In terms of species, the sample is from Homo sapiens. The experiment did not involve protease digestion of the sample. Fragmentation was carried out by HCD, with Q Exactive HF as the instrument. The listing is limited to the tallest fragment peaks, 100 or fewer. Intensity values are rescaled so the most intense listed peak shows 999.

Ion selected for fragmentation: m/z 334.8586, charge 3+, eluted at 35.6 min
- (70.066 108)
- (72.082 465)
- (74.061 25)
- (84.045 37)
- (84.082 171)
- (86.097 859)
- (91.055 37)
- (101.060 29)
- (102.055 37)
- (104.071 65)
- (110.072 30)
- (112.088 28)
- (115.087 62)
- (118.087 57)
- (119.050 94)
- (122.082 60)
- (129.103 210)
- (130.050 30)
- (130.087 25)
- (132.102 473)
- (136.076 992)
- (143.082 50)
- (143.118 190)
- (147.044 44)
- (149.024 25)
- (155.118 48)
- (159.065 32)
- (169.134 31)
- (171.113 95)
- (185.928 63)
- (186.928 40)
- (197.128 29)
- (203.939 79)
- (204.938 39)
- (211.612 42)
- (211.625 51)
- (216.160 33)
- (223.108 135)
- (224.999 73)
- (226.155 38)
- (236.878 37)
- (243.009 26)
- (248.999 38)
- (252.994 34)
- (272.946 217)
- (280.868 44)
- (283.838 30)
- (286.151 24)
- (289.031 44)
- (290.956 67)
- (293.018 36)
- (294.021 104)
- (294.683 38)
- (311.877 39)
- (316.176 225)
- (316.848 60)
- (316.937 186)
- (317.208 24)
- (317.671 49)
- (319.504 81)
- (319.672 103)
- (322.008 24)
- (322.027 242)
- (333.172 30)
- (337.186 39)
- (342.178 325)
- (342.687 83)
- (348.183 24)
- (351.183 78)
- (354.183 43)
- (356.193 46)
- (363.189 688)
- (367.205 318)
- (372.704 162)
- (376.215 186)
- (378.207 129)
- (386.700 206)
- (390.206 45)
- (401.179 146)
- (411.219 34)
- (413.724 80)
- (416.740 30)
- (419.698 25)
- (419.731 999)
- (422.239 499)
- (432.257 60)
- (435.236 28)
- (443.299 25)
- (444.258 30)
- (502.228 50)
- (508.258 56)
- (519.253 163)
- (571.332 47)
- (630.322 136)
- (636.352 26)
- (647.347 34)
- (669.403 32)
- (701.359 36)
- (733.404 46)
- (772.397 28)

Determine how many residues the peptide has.
Peptide length = 9 residues.

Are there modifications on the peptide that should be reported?
No, none.

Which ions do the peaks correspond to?
- y1, 132.102
- b2, 286.151
- b3, 401.179
- b4, 502.228
- b5, 630.322
- b6, 701.359
- b6++, 351.183
- b7, 772.397
- b7++, 386.700
- b6-H2O++, 342.178
- V immonium, 72.082
- T immonium, 74.061
- E-H2O immonium, 84.045
- K-NH3 immonium, 84.082
- L/I immonium, 86.097
- E immonium, 102.055
- R-NH3 immonium, 112.088

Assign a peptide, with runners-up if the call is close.
* REDTKAAVL 99%

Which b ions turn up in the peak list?
b2, b3, b4, b5, b6 and b7.